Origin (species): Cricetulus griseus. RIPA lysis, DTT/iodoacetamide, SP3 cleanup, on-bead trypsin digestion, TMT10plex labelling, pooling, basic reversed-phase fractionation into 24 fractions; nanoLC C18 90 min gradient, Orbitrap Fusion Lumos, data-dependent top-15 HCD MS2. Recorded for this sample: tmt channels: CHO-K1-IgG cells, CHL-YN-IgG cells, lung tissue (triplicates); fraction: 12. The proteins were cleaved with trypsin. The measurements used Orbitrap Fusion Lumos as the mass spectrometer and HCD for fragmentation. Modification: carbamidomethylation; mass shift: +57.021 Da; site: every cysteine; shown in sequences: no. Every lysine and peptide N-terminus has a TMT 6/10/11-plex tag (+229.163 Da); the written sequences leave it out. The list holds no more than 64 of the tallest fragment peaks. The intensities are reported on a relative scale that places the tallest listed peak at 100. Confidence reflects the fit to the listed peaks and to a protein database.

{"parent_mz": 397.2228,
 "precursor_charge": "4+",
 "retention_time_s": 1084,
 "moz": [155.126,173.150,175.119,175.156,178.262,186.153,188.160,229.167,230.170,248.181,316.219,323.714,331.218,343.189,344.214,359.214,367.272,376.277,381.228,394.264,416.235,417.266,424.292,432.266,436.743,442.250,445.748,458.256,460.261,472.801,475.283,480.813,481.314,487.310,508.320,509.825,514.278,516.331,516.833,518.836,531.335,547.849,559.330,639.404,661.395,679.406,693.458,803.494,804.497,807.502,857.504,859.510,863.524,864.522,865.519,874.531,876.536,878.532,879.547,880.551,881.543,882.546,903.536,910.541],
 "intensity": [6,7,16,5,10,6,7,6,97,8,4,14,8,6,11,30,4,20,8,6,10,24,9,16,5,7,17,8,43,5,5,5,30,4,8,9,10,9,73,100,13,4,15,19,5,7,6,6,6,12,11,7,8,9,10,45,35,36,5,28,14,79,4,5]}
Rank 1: ETVHEDKNR (very strong, 99%)
Share of listed intensity explained: 29%; Bonds covered: 7 of 8; Neutral mass: 1584.862 Da; Residues whose order the peaks leave open: K7-N8
Ions assigned: {"cleaved tag": 230.170, "b2": 460.261, "b1": 359.214, "y5 2+": 445.748, "a2": 432.266, "y1": 175.119, "b3": 559.330, "y3 2+": 323.714, "a3": 531.335, "y6 2+": 514.278, "y4 2+": 381.228, "a1": 331.218, "b2-H2O": 442.250, "y6 3+": 343.189, "y5-H2O 2+": 436.743}